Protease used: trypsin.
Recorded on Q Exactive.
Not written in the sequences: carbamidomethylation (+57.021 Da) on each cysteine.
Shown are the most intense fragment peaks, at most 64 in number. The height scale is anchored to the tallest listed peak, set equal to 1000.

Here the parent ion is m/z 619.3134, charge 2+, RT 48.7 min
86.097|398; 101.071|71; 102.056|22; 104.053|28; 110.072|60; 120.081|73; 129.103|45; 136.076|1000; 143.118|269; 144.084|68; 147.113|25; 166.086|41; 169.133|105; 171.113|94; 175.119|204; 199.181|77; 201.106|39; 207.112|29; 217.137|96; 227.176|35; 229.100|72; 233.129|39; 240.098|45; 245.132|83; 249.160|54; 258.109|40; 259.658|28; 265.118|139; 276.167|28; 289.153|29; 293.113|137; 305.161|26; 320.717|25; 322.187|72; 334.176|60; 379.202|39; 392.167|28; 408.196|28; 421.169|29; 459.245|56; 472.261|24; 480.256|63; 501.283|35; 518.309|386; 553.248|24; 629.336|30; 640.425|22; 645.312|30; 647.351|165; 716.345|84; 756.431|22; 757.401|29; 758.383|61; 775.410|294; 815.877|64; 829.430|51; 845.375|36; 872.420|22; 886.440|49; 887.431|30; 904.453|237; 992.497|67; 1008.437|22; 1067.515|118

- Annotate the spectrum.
  175.119 -> y1, 322.187 -> y2, 518.309 -> y4, 647.351 -> y5, 775.410 -> y6, 904.453 -> y7, 1067.515 -> y8, 171.113 -> b2, 334.176 -> b3, 305.161 -> y2-NH3, 501.283 -> y4-NH3, 629.336 -> y5-H2O, 757.401 -> y6-H2O, 758.383 -> y6-NH3, 379.202 -> y6-H2O^2, 886.440 -> y7-H2O, 887.431 -> y7-NH3, 143.118 -> a2, 240.098 -> int EQ-H2O, 258.109 -> int EQ, 265.118 -> int YE-CO, 293.113 -> int YE, 421.169 -> int YEQ, 86.097 -> immonium L/I, 101.071 -> immonium Q, 102.056 -> immonium E, 120.081 -> immonium F, 136.076 -> immonium Y

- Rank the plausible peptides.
    GLYEQEPVFR (near certain, 99%)

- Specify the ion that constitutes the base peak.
  m/z 136.076 corresponds to immonium Y, i.e. the immonium ion of tyrosine.

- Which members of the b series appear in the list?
  b2 and b3.

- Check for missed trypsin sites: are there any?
  Missed cleavages: none.